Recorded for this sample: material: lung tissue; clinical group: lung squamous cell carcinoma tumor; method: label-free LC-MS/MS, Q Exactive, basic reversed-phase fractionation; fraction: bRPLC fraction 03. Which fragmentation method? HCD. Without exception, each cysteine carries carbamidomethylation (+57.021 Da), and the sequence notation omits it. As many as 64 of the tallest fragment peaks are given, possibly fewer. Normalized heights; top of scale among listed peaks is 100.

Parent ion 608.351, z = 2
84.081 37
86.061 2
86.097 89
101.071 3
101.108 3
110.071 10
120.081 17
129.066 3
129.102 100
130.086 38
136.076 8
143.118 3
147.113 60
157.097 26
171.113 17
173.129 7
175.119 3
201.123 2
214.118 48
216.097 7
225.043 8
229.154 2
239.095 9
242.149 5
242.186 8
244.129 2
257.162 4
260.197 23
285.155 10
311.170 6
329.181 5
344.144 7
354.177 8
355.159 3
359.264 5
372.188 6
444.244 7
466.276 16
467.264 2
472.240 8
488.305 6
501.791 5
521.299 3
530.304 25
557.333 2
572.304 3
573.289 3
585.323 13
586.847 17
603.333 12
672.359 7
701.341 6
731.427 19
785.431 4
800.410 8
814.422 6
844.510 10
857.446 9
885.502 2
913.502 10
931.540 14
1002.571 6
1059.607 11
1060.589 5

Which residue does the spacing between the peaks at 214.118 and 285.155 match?
A residue mass of 71.037, that of alanine (A), matches the observed gap of 71.037.

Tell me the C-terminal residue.
Lysine, i.e. K.

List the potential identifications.
[+43.0058]-LGASLKDEVLK
How sure: confident

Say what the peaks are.
147.113 -> y1 | 260.197 -> y2 | 359.264 -> y3 | 488.305 -> y4 | 603.333 -> y5 | 731.427 -> y6 | 844.510 -> y7 | 931.540 -> y8 | 466.276 -> y8(2+) | 1002.571 -> y9 | 501.791 -> y9(2+) | 1059.607 -> y10 | 530.304 -> y10(2+) | 157.097 -> b1 | 214.118 -> b2 | 285.155 -> b3 | 372.188 -> b4 | 857.446 -> b8 | 130.086 -> y1-NH3 | 242.186 -> y2-H2O | 585.323 -> y5-H2O | 521.299 -> y10-H2O(2+) | 354.177 -> b4-H2O | 467.264 -> b5-H2O | 129.102 -> a1 | 257.162 -> a3 | 101.071 -> int GA-CO | 129.066 -> int GA | 173.129 -> int SL-CO | 201.123 -> int SL | 216.097 -> int GAS | 244.129 -> int KD | 329.181 -> int GASL | 344.144 -> int DEV | 444.244 -> int SLKD | 472.240 -> int KDEV | 84.081 -> K-NH3 immonium | 86.097 -> L/I immonium | 101.108 -> K immonium

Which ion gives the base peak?
The signal at m/z 129.102 corresponds to a1, namely the first residue (L), charge 1+, minus CO.